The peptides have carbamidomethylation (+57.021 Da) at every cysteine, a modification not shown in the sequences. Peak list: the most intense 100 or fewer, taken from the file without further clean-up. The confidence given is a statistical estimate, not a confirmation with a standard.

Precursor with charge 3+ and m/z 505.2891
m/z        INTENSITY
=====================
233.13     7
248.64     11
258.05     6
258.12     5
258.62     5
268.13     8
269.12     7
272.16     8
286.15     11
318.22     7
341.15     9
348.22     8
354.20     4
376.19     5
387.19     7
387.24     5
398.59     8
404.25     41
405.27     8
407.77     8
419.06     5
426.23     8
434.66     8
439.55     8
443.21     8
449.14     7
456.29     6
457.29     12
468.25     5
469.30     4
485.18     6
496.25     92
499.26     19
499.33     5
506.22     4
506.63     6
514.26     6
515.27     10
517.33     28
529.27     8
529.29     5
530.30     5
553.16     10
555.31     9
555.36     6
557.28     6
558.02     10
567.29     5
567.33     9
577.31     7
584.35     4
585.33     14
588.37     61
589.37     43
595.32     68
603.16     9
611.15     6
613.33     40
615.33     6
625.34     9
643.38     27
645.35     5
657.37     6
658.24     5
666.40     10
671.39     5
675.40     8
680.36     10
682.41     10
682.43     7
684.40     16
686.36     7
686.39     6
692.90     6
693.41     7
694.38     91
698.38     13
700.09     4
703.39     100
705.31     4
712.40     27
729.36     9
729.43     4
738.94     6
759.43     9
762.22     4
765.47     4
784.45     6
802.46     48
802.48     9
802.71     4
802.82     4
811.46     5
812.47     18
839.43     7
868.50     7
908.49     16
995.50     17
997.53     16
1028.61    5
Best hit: EVERVVVDALSGLK, probability 99%
Modified residues: none; Explained intensity: 61%; Cleavages seen: 9 of 13; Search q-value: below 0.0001; Observed mass: 1512.845 Da; Residues whose order the peaks leave open: E3-R4, S11-K14
Assignments: 272.16 [internal-ALS], 286.15 [internal-ER], 387.19 [internal-DALS], 404.25 [y_4], 496.25 [b_4-H2O], 499.26 [b_9²⁺], 499.33 [y_5-H2O], 514.26 [b_4], 517.33 [y_5], 585.33 [a_5], 588.37 [y_6], 589.37 [y_6 isotope], 595.32 [b_5-H2O], 613.33 [b_5], 643.38 [y_12²⁺], 684.40 [y_13-NH3²⁺], 686.36 [y_7-NH3], 692.90 [y_13²⁺], 694.38 [b_6-H2O], 703.39 [y_7], 712.40 [b_6], 784.45 [y_8-H2O], 802.46 [y_8], 811.46 [b_7], 908.49 [b_8-H2O], 997.53 [b_9]

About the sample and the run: Sampled organism(s): Bos taurus. Proteolysis: trypsin. Instrument | timsTOF Pro.